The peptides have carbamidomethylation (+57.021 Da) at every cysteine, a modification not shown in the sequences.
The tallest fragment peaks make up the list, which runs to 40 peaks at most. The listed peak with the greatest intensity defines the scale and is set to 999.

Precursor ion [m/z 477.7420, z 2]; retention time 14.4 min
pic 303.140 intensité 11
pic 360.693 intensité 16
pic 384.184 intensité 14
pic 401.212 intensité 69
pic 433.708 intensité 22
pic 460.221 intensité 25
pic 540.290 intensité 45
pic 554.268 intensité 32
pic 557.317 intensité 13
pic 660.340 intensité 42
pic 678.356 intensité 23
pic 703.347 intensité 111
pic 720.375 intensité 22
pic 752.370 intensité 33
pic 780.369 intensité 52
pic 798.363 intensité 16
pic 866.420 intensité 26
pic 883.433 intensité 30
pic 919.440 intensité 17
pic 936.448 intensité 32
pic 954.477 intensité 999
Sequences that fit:
1. AYYRPER	secure
Mods: none; Elemental formula: C43H63N13O12; Precursor mass error: -2.6 ppm; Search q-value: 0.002; Taxon: Caulobacter vibrioides; Cleavage: one end was not made by the enzyme
Marked peaks: y3+ +PER 401.212; y4+ +R 557.317; y5+ +Y 720.375; y5++ 360.693; y6+ +Y 883.433; b4+ 554.268; b6+ +PE 780.369; y3-NH3+ 384.184; y4-NH3+ 540.290; y5-NH3+ 703.347; y6-NH3+ 866.420; y6-NH3++ 433.708; a6+ 752.370; precursor+ 954.477

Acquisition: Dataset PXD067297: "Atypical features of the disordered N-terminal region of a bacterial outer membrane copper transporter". The specimen is from Caulobacter vibrioides NA1000. Digestion enzyme: trypsin. The instrument was timsTOF Pro.